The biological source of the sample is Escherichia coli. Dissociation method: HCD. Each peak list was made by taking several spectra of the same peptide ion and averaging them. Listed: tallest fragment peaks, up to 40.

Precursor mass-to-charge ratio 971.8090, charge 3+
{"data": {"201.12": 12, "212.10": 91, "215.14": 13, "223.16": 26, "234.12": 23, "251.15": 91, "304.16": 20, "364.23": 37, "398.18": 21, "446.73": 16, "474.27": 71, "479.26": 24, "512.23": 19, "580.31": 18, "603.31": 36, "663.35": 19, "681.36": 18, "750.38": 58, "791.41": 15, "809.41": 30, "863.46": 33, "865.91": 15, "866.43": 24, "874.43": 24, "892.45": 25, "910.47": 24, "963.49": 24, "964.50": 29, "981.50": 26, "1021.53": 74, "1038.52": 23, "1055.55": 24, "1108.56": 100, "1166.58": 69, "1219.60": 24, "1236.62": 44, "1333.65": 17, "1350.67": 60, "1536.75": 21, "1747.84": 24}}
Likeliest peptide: IHLDTTQTAGQPNWNQSGTLFEGIER [firm, 99%]
Elemental formula: C126H193N37O43
Share of listed intensity explained: 94%
Order taken from the database: I1-H2, P12-N13, G23-I24, E25-R26
Peak labels:
- PN internal, 212.10
- TL internal, 215.14
- a2, 223.16
- b2, 251.15
- y2, 304.16
- b3, 364.23
- PNW internal, 398.18
- b8-H2O^2, 446.73
- y4, 474.27
- b4, 479.26
- PNWN internal, 512.23
- b5, 580.31
- y5, 603.31
- b6-H2O, 663.35
- b6, 681.36
- y6, 750.38
- b7-H2O, 791.41
- b7, 809.41
- y7, 863.46
- y15-NH3^2, 865.91
- y15^2, 874.43
- b8-H2O, 892.45
- b8, 910.47
- b9-H2O, 963.49
- y8, 964.50
- b9, 981.50
- y9, 1021.53
- b10, 1038.52
- y10, 1108.56
- b11, 1166.58
- y11-NH3, 1219.60
- y11, 1236.62
- y12-NH3, 1333.65
- y12, 1350.67
- y13, 1536.75
- y15, 1747.84